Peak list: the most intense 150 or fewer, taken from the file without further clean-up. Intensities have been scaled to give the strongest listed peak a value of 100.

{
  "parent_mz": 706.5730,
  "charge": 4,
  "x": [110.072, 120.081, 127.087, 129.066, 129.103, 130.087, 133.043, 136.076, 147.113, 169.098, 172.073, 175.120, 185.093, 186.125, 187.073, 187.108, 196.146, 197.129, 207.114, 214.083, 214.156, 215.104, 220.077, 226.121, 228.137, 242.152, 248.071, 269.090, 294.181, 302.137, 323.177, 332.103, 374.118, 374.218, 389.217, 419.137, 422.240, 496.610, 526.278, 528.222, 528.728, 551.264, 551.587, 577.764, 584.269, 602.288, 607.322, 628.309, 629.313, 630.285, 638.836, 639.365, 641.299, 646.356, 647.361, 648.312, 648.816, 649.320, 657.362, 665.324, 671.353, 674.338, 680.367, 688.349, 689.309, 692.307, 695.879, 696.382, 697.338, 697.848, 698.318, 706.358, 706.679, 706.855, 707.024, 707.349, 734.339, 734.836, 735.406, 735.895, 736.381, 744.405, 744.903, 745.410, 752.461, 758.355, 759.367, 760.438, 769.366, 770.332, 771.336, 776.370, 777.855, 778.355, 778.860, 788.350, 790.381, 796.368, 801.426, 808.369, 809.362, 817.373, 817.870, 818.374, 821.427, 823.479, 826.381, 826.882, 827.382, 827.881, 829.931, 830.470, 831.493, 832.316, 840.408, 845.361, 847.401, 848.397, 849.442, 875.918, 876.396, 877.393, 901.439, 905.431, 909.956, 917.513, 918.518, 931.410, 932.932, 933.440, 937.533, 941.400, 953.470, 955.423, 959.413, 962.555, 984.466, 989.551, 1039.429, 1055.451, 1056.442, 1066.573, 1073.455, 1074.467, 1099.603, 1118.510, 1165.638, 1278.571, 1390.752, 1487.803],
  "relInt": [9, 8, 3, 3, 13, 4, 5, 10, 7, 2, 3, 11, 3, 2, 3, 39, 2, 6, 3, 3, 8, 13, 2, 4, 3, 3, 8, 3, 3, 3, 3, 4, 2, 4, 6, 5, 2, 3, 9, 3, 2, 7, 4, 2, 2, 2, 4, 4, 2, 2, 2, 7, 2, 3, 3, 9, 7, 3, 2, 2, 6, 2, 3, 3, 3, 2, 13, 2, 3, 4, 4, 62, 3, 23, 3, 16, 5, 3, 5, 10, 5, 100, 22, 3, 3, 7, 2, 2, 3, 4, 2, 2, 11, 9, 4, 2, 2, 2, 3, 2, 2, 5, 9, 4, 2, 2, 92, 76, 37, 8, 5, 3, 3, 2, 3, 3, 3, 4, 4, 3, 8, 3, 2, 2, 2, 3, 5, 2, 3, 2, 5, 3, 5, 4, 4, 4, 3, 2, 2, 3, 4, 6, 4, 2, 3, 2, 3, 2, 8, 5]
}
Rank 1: QISGTDGEGNNVPSGDFSREW(ox)AEAQR [unlikely, 35%]
Observed mass: 2822.263 Da
Assigned peaks:
120.081: imm(F)
175.120: y1
214.156: a2
242.152: b2
374.218: y3
551.264: y14+++
602.288: b6
641.299: b7-H2O
648.312: y10++
648.816: y10++ M+1
649.320: y10++ M+2
734.339: y12++
734.836: y12++ M+1
758.355: y6-H2O
770.332: b8-H2O
771.336: b8-H2O M+1
776.370: y6
777.855: y13++
778.355: y13++ M+1
778.860: y13++ M+2
788.350: b8
817.373: y14-H2O++
817.870: y14-NH3++
818.374: y14-NH3++ M+1
826.381: y14++
826.882: y14++ M+1
827.382: y14++ M+2
827.881: y14++ M+3
845.361: b9
875.918: y15++
932.932: y16++
933.440: y16++ M+1
941.400: b10-H2O
959.413: b10
1055.451: b11-H2O
1056.442: b11-NH3
1073.455: b11
1074.467: b11 M+1

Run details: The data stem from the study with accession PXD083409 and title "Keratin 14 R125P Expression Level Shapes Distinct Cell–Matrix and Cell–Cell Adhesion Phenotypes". In terms of species, the sample is from Homo sapiens. Digestion of the proteins employed trypsin. Acquisition instrument: Q Exactive HF.